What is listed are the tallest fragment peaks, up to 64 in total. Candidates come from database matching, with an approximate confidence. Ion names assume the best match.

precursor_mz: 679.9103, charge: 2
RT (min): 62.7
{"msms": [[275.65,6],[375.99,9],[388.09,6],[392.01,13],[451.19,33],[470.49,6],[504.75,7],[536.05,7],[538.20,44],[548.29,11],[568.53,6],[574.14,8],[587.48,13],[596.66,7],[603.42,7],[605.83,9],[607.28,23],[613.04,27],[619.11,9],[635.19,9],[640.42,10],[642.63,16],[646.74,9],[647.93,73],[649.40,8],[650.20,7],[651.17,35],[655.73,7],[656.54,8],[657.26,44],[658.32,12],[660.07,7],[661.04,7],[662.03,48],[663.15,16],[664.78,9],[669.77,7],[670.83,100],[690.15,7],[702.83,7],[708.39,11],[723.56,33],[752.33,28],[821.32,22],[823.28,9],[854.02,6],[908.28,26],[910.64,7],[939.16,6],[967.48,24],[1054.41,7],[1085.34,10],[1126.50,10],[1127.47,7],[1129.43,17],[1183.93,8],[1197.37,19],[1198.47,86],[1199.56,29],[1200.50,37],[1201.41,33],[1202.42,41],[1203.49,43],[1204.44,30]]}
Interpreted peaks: y1 (451.19), y2 (538.20), y3 (651.17), y4 (752.33), y5 (823.28), y7 (967.48), b1 (392.01), b3 (536.05), b4 (607.28), b5 (708.39), b6 (821.32), b7 (908.28), b5-H2O (690.15), precursor-H2O++ (670.83)
Putative peptide: (tmtpro)-SGSATLSK(tmtpro)
Est. probability: 99%
Runners-up: none
Mods: a TMTpro tag on the N-terminus and a TMTpro tag on K8
Chemical formula: C46[13C]14H105N11[15N]4O19
Monoisotopic mass: 1357.8062 Da
Precursor error: -0.1 ppm
Intensity explained: 31%
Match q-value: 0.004
Peptide ends: one end was not made by the enzyme

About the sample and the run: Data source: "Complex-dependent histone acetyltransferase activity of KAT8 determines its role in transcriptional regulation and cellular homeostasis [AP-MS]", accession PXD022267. The biological source of the sample is Homo sapiens. Experimental condition: strain: THP-1; material: cells, anti-FLAG immunoprecipitate; treatment: anti-FLAG pull-down; mixed bait: parental, FLAG-KANSL2, FLAG-KANSL3, FLAG-KAT8. Protease for the digest: trypsin. Fragmentation was carried out by CID, with Orbitrap Fusion Lumos as the instrument. Low-resolution MS/MS; allow 0.5 m/z on fragment masses.